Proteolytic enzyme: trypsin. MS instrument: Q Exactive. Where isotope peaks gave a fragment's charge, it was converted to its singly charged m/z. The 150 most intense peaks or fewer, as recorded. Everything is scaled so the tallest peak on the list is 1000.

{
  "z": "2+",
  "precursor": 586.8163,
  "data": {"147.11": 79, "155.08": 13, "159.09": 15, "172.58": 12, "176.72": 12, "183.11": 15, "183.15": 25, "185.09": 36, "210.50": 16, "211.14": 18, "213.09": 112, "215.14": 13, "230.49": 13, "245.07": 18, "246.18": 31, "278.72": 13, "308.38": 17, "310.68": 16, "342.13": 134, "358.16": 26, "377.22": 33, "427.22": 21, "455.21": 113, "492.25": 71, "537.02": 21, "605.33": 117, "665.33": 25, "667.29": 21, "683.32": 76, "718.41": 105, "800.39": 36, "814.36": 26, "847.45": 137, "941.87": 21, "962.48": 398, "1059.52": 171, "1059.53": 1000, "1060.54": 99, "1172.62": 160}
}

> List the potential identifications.
IPDEIIDMVK [0.99]

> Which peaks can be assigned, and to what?
1059.53  y(9)
962.48  y(8)
1172.62  p
847.45  y(7)
342.13  int(PDE)
605.33  y(5)
455.21  b(4)
213.09  int(PD)
718.41  y(6)
1060.54  y(9) M+1
147.11  y(1)
683.32  int(PDEIID)
492.25  y(4)
185.09  int(PD-CO)
377.22  y(3)
246.18  y(2)
358.16  int(DEI)
183.15  a(2)
211.14  b(2)
245.07  int(DE)

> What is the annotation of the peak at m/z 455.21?
At m/z 455.21 the ion is b(4), which denotes the first 4 residues (IPDE), charge 1+.

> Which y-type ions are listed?
y1, y2, y3, y4, y5, y6, y7, y8 and y9.